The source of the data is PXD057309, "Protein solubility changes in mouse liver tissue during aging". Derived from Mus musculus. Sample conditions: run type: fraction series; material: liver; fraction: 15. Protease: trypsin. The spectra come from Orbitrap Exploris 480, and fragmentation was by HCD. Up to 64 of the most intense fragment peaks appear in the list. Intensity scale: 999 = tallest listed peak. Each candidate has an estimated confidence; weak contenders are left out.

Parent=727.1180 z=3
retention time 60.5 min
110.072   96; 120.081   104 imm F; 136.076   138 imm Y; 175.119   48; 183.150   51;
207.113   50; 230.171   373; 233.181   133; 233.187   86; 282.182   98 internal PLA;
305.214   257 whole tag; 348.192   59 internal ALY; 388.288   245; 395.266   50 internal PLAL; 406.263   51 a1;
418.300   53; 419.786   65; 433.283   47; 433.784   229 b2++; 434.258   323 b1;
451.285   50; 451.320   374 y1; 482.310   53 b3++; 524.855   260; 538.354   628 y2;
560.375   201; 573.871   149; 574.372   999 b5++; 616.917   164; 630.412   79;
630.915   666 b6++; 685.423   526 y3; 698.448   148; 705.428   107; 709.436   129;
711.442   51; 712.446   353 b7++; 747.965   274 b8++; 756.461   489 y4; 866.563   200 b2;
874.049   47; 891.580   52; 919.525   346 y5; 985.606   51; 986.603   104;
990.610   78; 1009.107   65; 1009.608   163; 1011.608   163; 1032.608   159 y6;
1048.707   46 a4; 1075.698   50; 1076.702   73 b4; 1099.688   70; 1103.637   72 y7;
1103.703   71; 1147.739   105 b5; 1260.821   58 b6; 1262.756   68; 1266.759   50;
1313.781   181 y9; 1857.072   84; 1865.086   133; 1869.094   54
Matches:
- [TMTpro]-EK[TMTpro]PLALYAFSK[TMTpro] [near certain]
Chemical formula: C85[13C]21H170N16[15N]6O25
Calculated mass: 2178.3234 Da
Share of listed intensity explained: 64%
Bonds covered: 10 of 10
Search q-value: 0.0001
Taxon: Mus musculus
Observed mass: 2178.332 Da
Order not fixed by the main ion series: none